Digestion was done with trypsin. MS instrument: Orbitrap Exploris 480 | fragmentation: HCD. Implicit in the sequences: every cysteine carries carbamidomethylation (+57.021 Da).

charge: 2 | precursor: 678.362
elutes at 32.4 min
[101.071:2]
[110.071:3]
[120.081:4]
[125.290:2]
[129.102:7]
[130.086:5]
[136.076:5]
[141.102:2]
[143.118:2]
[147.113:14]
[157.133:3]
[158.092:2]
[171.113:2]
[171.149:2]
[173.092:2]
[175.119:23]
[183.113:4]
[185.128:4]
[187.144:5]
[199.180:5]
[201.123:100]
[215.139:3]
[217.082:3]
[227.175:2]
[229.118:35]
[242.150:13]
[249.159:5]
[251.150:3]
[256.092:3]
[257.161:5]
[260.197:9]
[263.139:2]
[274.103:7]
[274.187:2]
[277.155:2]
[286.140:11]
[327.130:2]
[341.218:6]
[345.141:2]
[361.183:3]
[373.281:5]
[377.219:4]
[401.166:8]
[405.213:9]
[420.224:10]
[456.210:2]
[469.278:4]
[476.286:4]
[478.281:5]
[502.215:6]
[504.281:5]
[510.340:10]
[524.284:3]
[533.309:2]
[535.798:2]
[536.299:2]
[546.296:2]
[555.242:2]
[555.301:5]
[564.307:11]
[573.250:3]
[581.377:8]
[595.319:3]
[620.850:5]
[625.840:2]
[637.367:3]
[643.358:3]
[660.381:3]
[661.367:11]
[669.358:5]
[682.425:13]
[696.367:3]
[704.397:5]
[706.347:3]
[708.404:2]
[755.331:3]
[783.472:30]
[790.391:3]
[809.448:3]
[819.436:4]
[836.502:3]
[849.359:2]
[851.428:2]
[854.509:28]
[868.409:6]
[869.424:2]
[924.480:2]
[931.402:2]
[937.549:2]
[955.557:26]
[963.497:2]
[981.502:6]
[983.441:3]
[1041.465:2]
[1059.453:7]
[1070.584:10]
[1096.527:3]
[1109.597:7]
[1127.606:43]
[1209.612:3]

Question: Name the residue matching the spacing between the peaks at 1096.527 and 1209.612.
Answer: The two peaks differ by 113.085; this matches leucine or isoleucine (L/I), residue mass 113.084.

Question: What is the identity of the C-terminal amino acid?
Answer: Lysine, written K.

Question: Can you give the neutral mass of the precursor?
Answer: First m/z − 1.00728, then × 2: 1354.709 Da.

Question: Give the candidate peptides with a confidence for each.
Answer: DLGDTATTAHLLK
Conf.: very high

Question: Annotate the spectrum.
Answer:
m/z 147.11: y1
m/z 260.20: y2
m/z 373.28: y3
m/z 510.34: y4
m/z 581.38: y5
m/z 682.43: y6
m/z 783.47: y7
m/z 854.51: y8
m/z 955.56: y9
m/z 478.28: y9(2+)
m/z 1070.58: y10
m/z 535.80: y10(2+)
m/z 1127.61: y11
m/z 564.31: y11(2+)
m/z 620.85: y12(2+)
m/z 229.12: b2
m/z 286.14: b3
m/z 401.17: b4
m/z 502.22: b5
m/z 573.25: b6
m/z 983.44: b10
m/z 1096.53: b11
m/z 1209.61: b12
m/z 129.10: y1-H2O
m/z 130.09: y1-NH3
m/z 836.50: y8-H2O
m/z 937.55: y9-H2O
m/z 469.28: y9-H2O(2+)
m/z 1109.60: y11-H2O
m/z 555.30: y11-H2O(2+)
m/z 555.24: b6-H2O
m/z 201.12: a2
m/z 669.36: precursor-H2O(2+)
m/z 143.12: internal LG-CO
m/z 171.11: internal LG
m/z 173.09: internal TA
m/z 199.18: internal LL-CO
m/z 217.08: internal DT
m/z 227.18: internal LL
m/z 251.15: internal HL
m/z 256.09: internal GDT-H2O
m/z 274.10: internal GDT
m/z 345.14: internal GDTA
m/z 110.07: imm(H)
m/z 536.30: y10(2+)+i

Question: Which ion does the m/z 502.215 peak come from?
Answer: Ion: b5. m/z: 502.215. Corresponds to the first 5 residues (DLGDT), charge 1+.

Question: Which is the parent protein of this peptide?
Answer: Glyceraldehyde-3-phosphate dehydrogenase (gap, A0A2A2UIN4, Streptomyces albidoflavus), residues 35 to 47.

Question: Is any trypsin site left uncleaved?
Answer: It has none.